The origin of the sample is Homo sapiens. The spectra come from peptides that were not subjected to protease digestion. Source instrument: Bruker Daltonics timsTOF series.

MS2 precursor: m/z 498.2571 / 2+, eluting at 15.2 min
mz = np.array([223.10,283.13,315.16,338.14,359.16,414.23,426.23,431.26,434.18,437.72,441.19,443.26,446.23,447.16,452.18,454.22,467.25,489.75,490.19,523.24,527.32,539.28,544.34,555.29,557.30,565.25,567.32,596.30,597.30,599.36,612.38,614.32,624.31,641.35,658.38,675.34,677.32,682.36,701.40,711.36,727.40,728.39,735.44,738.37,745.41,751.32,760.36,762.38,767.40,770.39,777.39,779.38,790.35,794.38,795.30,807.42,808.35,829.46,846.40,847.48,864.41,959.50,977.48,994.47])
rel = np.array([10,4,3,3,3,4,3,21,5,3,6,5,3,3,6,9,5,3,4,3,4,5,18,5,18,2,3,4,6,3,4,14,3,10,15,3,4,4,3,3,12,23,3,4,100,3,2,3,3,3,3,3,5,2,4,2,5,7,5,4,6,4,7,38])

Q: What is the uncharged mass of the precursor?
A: That works out to 994.500 Da: (m/z − 1.00728) × 2.

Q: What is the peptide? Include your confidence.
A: SYSNIKNGL, confident, 99%

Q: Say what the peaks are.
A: 223.10 a2+, 315.16 int SNI, 338.14 b3+, 414.23 y4-NH3+, 431.26 y4+, 443.26 int SNIK, 446.23 y8-NH3++, 452.18 b4+, 489.75 parent-NH3++, 527.32 y5-NH3+, 544.34 y5+, 565.25 b5+, 641.35 y6-NH3+, 658.38 y6+, 675.34 b6-H2O+, 727.40 y7-H2O+, 728.39 y7-NH3+, 745.41 y7+, 790.35 b7-NH3+, 846.40 b8-H2O+, 864.41 b8+

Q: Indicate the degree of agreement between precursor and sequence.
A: Computed m/z 498.2615, giving -8.7 ppm error.

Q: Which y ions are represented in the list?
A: y4, y5, y6 and y7.

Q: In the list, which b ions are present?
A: b3, b4, b5 and b8.